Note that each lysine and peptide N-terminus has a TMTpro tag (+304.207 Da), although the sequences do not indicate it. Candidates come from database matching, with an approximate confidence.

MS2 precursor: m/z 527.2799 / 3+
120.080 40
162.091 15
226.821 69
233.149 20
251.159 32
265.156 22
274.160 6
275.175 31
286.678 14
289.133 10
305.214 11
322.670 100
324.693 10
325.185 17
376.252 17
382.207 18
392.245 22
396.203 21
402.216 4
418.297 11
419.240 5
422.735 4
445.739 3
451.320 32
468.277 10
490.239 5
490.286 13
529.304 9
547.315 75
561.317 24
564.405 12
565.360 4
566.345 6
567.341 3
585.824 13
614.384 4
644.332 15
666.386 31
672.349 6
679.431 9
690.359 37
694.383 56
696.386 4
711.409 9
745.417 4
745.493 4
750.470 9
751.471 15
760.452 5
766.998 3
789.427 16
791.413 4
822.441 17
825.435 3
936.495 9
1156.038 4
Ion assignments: immonium F = 120.080, b2^2+ = 265.156, y2-NH3 = 289.133, tag ion = 305.214, b3^2+ = 322.670, b1 = 392.245, b4^2+ = 396.203, y3-NH3 = 402.216, y3 = 419.240, b5^2+ = 445.739, b2 = 529.304, y5 = 561.317, b3 = 644.332, y6-H2O = 672.349, y6 = 690.359, y7 = 789.427, y8 = 936.495
Sequence: SHDFVEAALMR, almost certain
Cleavages seen: 7 of 10 | Neutral mass: 1578.818 Da | Residues the ladder does not order: L9-R11

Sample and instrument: Protein cleavage by trypsin. Measured on Orbitrap Fusion Lumos.